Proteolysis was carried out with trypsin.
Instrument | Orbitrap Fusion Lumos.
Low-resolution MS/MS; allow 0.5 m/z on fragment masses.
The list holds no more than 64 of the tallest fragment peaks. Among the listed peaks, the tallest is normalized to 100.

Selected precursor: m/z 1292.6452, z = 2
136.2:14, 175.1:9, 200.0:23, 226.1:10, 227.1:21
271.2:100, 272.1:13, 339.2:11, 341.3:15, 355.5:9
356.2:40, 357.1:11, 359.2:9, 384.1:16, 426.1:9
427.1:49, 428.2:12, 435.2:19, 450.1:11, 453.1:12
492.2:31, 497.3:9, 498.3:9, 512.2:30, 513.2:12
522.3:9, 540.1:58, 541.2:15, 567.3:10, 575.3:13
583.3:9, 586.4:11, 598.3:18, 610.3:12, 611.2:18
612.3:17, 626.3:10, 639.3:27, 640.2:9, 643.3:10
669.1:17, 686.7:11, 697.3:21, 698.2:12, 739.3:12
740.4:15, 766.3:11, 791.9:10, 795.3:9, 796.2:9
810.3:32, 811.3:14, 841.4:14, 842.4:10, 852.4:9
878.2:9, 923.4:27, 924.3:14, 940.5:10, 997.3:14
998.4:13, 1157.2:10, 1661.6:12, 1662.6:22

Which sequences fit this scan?
- AQALPEEALPEPLLNLMDM[+15.9949]PGYR 90%
- AQALPEEALPEPLLNLM[+15.9949]DMPGYR 5%

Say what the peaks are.
- 271.2: b3
- 356.2: a4
- 810.3: b8
- 492.2: y4
- 639.3: y5
- 923.4: b9
- 200.0: b2
- 384.1: b4
- 924.3: b9 13C
- 136.2: immonium Y
- 811.3: b8 13C
- 998.4: y8
- 1661.6: y14
- 739.3: b7
- 610.3: b6
- 175.1: y1
- 640.2: y5 13C